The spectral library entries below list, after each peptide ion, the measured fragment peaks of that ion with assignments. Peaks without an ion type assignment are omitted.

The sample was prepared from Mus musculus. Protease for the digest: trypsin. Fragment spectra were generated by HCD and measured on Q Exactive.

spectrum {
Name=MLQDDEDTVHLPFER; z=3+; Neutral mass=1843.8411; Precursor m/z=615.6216
548.284; 100 "y4" / 217.137; 95 "a2" / 792.346; 53 "y13-NH3++" /
798.434; 53 "y6" / 661.369; 41 "y5" / 736.834; 34 "y12++" /
175.119; 28 "y1" / 800.873; 13 "y13++" / 245.132; 11 "b2" /
791.852; 11 "y13-H2O++" / 998.551; 10 "y8" / 1113.562; 10 "y9"
}
Match probability: 0.99

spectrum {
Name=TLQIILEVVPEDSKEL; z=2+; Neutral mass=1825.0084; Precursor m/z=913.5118
817.401; 100 "y7" / 343.198; 51 "b3" / 916.472; 36 "y8" /
557.258; 20 "int. PEDSK" / 1370.751; 17 "y12" / 1144.579; 16 "y10" /
569.362; 13 "b5" / 215.139; 13 "b2" / 811.491; 11 "b7" /
242.151; 11 "int. LQ" / 456.284; 11 "b4" / 258.145; 8 "int. KE"
}
Match probability: 0.99